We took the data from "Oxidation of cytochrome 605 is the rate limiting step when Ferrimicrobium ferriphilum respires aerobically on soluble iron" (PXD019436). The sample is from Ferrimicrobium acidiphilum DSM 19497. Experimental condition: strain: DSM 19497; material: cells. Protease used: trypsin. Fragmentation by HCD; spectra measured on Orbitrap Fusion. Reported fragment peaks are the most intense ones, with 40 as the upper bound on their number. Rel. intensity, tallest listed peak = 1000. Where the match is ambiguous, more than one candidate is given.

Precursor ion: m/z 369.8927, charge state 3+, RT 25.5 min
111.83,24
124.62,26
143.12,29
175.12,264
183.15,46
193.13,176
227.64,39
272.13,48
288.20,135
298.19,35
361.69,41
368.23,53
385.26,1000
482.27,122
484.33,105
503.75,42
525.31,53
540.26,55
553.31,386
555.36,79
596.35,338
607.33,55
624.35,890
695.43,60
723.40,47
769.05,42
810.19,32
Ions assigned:
- y1, 175.12
- y3++, 193.13
- b2, 272.13
- y2, 288.20
- y3-NH3, 368.23
- y3, 385.26
- b4, 482.27
- y4, 484.33
- a5, 525.31
- b5, 553.31
- y5, 555.36
- a6, 596.35
- b6, 624.35
Best candidate: DRPLAAVPLR
Confidence in the match: 99%
PTMs: none
Chemical formula: C49H86N16O13
Error: +0.2 ppm
Explained intensity: 86%
Observed mass: 1106.656 Da
Residues whose order the peaks leave open: D1-R2, P3-L4